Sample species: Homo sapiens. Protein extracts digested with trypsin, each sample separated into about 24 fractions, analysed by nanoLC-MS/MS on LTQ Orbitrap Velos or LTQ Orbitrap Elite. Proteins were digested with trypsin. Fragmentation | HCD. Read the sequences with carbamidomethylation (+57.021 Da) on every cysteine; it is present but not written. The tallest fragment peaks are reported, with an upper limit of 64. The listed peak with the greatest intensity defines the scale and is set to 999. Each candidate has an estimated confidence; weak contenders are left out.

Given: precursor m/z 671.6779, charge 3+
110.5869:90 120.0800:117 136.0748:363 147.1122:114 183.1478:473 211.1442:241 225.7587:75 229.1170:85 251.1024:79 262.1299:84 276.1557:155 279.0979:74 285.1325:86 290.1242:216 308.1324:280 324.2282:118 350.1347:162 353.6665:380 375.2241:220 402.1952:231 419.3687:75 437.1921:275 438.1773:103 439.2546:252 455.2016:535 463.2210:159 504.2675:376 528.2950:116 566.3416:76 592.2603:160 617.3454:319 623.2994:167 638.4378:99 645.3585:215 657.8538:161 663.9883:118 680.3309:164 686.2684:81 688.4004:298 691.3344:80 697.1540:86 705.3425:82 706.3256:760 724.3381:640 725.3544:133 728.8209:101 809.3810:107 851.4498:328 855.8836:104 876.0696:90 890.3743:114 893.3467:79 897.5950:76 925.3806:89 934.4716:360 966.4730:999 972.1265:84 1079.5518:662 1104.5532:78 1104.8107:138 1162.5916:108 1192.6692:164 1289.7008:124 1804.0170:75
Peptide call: (+42.01)-QHFPATPLLDYALEVEK
Estimated confidence: 0.90
Modifications: acetylation on the N-terminus
Chemical formula: C94H141N21O28
Mass error: -6.8 ppm
Share of listed intensity explained: 78%
Bond coverage: 14 of 16
Residues the ladder does not order: Q1-H2, P4-A5
Fragment ions:
110.5869 90 n/a
120.0800 117 immonium F
136.0748 363 immonium Y
147.1122 114 y1
183.1478 473 internal-PL-CO
211.1442 241 internal-PL
225.7587 75 n/a
229.1170 85 internal-LD
251.1024 79 internal-DY-CO
262.1299 84 n/a
276.1557 155 y2
279.0979 74 internal-DY
285.1325 86 internal-HF
290.1242 216 b2-H2O
308.1324 280 b2
324.2282 118 internal-PLL
350.1347 162 internal-DYA
353.6665 380 b6-H2O²⁺
375.2241 220 y3
402.1952 231 b7-H2O²⁺
419.3687 75 n/a
437.1921 275 b3-H2O
438.1773 103 b3-NH3
439.2546 252 internal-PLLD
455.2016 535 b3
463.2210 159 internal-LDYA
504.2675 376 y4
528.2950 116 n/a
566.3416 76 n/a
592.2603 160 n/a
617.3454 319 y5
623.2994 167 b5
638.4378 99 n/a
645.3585 215 y11²⁺
657.8538 161 n/a
663.9883 118 n/a
680.3309 164 n/a
686.2684 81 n/a
688.4004 298 y6
691.3344 80 n/a
697.1540 86 n/a
705.3425 82 n/a
706.3256 760 b6-H2O
724.3381 640 b6
725.3544 133 n/a
728.8209 101 n/a
809.3810 107 n/a
851.4498 328 y7
855.8836 104 n/a
876.0696 90 n/a
890.3743 114 n/a
893.3467 79 n/a
897.5950 76 n/a
925.3806 89 n/a
934.4716 360 b8
966.4730 999 y8
972.1265 84 n/a
1079.5518 662 y9
1104.5532 78 n/a
1104.8107 138 n/a
1162.5916 108 b10
1192.6692 164 y10
1289.7008 124 y11
1804.0170 75 n/a